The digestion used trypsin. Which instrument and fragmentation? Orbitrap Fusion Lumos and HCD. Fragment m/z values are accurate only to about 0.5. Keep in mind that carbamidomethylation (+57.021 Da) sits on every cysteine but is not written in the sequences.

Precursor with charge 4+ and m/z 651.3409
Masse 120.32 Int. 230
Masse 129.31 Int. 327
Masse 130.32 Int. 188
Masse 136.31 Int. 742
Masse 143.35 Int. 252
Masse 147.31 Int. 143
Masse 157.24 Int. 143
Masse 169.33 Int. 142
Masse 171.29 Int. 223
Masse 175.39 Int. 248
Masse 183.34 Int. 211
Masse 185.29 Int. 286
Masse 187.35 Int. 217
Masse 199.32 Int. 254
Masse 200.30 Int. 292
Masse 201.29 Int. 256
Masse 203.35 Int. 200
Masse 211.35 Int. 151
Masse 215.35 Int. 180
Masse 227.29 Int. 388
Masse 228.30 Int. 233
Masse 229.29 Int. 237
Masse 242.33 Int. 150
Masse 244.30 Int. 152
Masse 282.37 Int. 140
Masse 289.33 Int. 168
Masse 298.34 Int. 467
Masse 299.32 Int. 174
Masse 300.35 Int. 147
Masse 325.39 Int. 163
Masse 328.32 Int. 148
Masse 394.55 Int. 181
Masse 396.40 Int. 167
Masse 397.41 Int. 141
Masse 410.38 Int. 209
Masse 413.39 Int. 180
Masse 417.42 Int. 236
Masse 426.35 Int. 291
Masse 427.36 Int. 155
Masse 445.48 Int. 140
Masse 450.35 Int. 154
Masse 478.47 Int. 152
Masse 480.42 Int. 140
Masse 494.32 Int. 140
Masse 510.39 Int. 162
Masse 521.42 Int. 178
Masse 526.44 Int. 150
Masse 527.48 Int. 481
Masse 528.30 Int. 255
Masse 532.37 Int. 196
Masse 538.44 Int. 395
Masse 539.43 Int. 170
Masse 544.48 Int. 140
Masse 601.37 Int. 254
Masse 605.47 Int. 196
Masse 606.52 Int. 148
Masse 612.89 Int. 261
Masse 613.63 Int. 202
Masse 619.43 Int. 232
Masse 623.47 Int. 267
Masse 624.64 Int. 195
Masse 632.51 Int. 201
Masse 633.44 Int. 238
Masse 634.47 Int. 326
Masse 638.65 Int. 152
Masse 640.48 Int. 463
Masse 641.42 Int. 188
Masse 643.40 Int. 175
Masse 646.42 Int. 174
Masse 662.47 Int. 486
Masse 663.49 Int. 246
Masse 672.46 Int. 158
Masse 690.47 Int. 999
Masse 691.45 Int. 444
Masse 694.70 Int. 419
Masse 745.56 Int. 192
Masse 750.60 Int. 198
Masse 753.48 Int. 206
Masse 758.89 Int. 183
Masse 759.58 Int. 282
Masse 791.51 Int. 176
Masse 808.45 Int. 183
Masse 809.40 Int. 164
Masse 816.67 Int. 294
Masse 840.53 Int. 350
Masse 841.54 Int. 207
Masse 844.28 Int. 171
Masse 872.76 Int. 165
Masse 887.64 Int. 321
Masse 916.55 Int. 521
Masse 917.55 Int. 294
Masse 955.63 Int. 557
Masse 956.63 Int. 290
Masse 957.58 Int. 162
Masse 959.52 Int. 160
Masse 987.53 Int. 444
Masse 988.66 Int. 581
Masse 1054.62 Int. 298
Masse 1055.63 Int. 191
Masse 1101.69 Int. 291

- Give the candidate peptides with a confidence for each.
  DRFLSAPEAVEYGLVDSILTHRN 0.90

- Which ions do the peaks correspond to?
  {"289.33": "y2", "426.35": "y3", "527.48": "y4", "640.48": "y5", "753.48": "y6", "840.53": "y7", "955.63": "y8", "1054.62": "y9", "612.89": "y11 2+", "694.70": "y12 2+", "808.45": "y14 2+", "844.28": "y15 2+", "532.37": "b4", "619.43": "b5", "690.47": "b6", "394.55": "b7 2+", "916.55": "b8", "987.53": "b9", "494.32": "b9 2+", "510.39": "y4-NH3", "623.47": "y5-NH3", "601.37": "b5-H2O", "672.46": "b6-H2O", "662.47": "y18 3+ or a6", "120.32": "immonium F", "136.31": "immonium Y", "641.42": "y5 isotope", "691.45": "b6 isotope", "841.54": "y7 isotope", "917.55": "b8 isotope", "956.63": "y8 isotope", "1055.63": "y9 isotope"}